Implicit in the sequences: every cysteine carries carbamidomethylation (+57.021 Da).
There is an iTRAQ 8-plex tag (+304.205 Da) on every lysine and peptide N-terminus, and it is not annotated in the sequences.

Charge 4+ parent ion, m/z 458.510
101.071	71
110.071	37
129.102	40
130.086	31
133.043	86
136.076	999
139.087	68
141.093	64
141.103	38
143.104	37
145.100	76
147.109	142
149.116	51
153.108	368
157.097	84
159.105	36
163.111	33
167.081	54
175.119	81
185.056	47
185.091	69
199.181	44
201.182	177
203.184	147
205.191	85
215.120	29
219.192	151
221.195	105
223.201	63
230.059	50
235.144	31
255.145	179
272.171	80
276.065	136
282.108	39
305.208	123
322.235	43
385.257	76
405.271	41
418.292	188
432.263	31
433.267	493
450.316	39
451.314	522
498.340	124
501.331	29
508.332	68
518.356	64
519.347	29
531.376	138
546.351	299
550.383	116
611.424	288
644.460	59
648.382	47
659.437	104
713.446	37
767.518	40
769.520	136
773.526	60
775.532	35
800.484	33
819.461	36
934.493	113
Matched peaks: 101.071: imm Q | 133.043: imm C(cam) | 136.076: imm Y | 305.208: tag ion | 405.271: a1 | 433.267: b1 | 451.314: y1 | 518.356: a2 | 546.351: b2 | 550.383: y2 | 659.437: b3 | 713.446: y3 | 800.484: y4 | 819.461: b4 | 934.493: b5
Matches:
#1 QLICDPSYVK [0.99]
Intensity explained: 43% | Bond coverage: 9 of 9

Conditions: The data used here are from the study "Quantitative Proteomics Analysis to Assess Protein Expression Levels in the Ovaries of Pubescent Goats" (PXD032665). Sample from Capra hircus. Sample details: strain: Anhui white goat; material: ovary; itraq mix: prepubertal and pubertal ovaries. The peptides come from proteins digested with trypsin. The instrument used was Q Exactive HF.